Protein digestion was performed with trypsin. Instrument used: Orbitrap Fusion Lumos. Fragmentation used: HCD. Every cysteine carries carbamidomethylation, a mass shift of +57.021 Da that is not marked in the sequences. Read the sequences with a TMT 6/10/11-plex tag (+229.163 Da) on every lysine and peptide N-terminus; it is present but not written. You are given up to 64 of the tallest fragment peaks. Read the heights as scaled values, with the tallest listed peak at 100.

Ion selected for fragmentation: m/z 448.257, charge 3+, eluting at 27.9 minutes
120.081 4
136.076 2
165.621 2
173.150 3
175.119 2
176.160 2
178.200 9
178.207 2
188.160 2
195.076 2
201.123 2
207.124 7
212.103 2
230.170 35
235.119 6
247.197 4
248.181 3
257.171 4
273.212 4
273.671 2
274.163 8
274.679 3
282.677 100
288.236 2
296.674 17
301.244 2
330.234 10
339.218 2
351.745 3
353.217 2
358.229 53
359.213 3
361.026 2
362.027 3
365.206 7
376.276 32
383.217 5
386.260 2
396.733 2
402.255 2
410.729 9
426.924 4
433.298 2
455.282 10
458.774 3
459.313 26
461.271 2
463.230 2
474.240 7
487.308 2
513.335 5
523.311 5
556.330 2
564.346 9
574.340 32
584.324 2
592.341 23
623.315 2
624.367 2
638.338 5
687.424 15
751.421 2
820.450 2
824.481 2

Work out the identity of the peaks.
| m/z | ion |
|---|---|
| 376.276 | y1 +K |
| 523.311 | y2 +M[+15.9949] |
| 638.338 | y3 +D |
| 751.421 | y4 +L |
| 358.229 | b1 +Q |
| 455.282 | b2 +P |
| 592.341 | b3 +H |
| 296.674 | b3^2+ |
| 353.217 | b4^2+ +L |
| 820.450 | b5 +D |
| 410.729 | b5^2+ |
| 459.313 | y2-CH4SO |
| 574.340 | y3-CH4SO |
| 687.424 | y4-CH4SO |
| 824.481 | y5-CH4SO |
| 330.234 | a1 |
| 564.346 | a3 |
| 426.924 | precursor-CH4SO^3+ |
| 207.124 | PH-CO internal |
| 235.119 | PH internal |
| 463.230 | PHLD internal |
| 230.170 | cleaved tag |

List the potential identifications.
  QPHLDM[+15.9949]K [0.99]

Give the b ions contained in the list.
b1, b2, b3, b4 and b5.

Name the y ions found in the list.
y1, y2, y3 and y4.

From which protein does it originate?
Peptidyl-prolyl cis-trans isomerase-like 3 (Ppil3, Q9D6L8), residues 108 to 114.

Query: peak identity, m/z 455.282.
m/z 455.282 represents b2, namely the first 2 residues (QP), charge 1+.